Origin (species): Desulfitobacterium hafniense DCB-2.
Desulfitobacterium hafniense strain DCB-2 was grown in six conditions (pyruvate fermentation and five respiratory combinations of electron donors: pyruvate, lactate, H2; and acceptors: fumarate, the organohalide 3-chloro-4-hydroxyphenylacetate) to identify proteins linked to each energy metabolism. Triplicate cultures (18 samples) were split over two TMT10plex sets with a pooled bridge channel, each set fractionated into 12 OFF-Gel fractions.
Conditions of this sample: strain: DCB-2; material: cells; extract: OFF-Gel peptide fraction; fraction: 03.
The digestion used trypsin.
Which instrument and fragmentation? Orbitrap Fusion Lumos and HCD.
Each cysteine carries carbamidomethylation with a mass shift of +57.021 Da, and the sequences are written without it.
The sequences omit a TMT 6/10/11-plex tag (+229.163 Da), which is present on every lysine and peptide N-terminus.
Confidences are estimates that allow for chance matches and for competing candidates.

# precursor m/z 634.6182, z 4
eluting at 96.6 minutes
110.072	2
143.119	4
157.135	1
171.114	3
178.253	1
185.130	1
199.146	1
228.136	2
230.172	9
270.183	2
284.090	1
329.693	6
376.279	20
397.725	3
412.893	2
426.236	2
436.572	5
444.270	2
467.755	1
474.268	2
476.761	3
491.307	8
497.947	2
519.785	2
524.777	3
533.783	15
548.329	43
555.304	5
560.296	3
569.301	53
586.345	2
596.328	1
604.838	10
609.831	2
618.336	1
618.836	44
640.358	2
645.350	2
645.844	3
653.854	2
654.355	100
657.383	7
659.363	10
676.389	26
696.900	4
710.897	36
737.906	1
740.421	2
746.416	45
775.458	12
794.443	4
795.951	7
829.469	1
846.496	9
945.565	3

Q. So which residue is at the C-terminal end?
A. Lysine, K.

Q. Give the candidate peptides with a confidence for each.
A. VDAAAHGTNAVAIAVVAVQGDK
Estimated confidence: confident, 99%

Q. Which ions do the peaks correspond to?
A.
110.07: imm(H)
143.12: AV-CO internal
157.14: AI-CO internal
171.11: AV internal
185.13: AI internal
199.15: VV internal
228.14: VQ internal
230.17: intact tag
270.18: AVV internal
329.69: y4-H2O^2+
376.28: y1
397.73: b6^2+
426.24: b7^2+
444.27: b2
467.76: b8-H2O^2+
476.76: b8^2+
491.31: y2
524.78: b9-H2O^2+
533.78: b9^2+
548.33: y3
560.30: b10-H2O^2+
569.30: b10^2+
586.35: b4
609.83: b11-H2O^2+
618.84: b11^2+
645.35: b12-H2O^2+
645.84: b12-NH3^2+
654.36: b12^2+
657.38: b5
659.36: y4-NH3
676.39: y4
710.90: b13^2+
737.91: b14-NH3^2+
746.42: b14^2+
775.46: y5
794.44: b6
795.95: b15^2+
829.47: y6-NH3
846.50: y6
945.57: y7